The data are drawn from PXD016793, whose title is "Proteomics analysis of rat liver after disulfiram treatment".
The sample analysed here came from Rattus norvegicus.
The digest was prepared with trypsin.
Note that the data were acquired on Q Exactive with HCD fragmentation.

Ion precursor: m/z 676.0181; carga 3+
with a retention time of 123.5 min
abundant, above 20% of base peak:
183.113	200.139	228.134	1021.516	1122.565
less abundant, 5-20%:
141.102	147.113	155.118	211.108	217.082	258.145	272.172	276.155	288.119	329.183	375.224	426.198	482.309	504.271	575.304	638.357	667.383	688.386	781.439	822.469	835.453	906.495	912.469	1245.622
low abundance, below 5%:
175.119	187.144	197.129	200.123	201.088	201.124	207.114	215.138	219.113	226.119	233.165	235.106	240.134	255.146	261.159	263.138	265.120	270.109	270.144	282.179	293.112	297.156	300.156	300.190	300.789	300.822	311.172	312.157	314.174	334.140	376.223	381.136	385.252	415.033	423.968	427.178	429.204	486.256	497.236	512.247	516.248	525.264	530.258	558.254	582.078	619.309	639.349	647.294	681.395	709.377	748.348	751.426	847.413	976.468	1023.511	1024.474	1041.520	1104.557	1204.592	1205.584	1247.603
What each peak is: y1 at 175.119; y2 at 272.172; y3 at 385.252; y4 at 482.309; y6 at 667.383; y7 at 781.439; y8 at 912.469; y9 at 1041.520; y10 at 1204.592; b2 at 226.119; b3 at 297.156; b4 at 426.198; b5 at 525.264; b6 at 638.357; b7 at 751.426; b8 at 822.469; b11 at 1245.622; y2-NH3 at 255.146; y9-H2O at 1023.511; y9-NH3 at 1024.474; y9-H2O 2+ at 512.247
First choice: PQAEVLLAYEMNGQPLPR
Assignment confidence: firm, 99%
Competing matches: nothing close
PTMs: none | Elemental formula: C90H144N24O27S | Theoretical neutral mass: 2025.0353 Da | Precursor mass error: -1.4 ppm | Intensity explained: 18% | Species: Rattus norvegicus | Neutral mass: 2025.032 Da | Cleavage: one end was not made by the enzyme